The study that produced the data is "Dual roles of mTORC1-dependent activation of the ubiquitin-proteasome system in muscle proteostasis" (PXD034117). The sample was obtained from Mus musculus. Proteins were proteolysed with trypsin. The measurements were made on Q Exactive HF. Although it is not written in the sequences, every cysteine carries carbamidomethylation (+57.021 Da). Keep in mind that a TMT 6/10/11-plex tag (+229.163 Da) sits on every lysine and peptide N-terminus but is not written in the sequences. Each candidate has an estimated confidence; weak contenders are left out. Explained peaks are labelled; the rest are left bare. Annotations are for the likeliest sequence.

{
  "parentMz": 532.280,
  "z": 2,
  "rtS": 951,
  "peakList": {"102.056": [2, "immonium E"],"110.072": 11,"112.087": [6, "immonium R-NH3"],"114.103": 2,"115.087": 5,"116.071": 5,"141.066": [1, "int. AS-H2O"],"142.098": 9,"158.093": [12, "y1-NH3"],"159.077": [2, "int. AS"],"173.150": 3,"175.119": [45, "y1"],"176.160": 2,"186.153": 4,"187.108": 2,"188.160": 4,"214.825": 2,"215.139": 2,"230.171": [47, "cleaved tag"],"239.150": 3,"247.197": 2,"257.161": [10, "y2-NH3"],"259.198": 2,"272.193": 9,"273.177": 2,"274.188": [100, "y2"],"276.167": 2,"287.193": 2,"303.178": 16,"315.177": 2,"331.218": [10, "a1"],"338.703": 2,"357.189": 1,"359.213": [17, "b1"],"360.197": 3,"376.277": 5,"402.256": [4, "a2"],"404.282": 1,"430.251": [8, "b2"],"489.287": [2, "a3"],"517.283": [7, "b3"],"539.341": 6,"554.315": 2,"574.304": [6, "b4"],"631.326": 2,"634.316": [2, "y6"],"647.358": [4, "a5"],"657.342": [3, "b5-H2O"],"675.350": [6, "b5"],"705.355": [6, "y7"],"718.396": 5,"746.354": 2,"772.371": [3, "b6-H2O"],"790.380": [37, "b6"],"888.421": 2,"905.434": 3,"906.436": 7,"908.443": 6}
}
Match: EASGTDVR
Estimated confidence: 90%
Competing matches: none in contention
Mods: only the fixed ones
Molecular formula: C40[13C]4H75N12[15N]O17
Share of listed intensity explained: 71%
Bond coverage: 7 of 7
Protein match: Spartin (Spart, Q8R1X6)
Taxon: Mus musculus